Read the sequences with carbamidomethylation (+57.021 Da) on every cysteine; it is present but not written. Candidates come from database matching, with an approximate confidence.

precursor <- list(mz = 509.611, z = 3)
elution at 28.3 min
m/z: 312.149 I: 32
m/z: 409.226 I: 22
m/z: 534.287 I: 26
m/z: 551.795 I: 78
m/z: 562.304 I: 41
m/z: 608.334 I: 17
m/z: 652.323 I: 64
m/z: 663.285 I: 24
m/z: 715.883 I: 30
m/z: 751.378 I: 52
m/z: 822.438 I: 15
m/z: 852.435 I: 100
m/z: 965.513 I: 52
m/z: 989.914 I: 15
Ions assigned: y3 +HPR (409.226); y5 +NE (652.323); y6 +V (751.378); y7 +T (852.435); y8 +L (965.513); y9++ +H (551.795); y10++ +L (608.334); b5 (562.304)
Putative peptide: PDVLHLTVNEHPR
Reliability: confident, 99%
Modifications: none | Chemical formula: C67H107N21O20 | Calculated monoisotopic mass: 1525.8001 Da | Explained intensity: 75% | Cleavages seen: 7 of 12 | Order not shown by the fragments: P1-V3, N9-E10, H11-R13

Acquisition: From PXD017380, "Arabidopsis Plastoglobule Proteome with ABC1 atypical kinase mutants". In terms of species, the sample is from Arabidopsis thaliana. Experimental condition: strain: Col-0; time: 2.5 weeks growth; medium: soil, 16 hour photoperiod. Cleavage enzyme: trypsin. Tandem mass spectra were obtained on Q Exactive.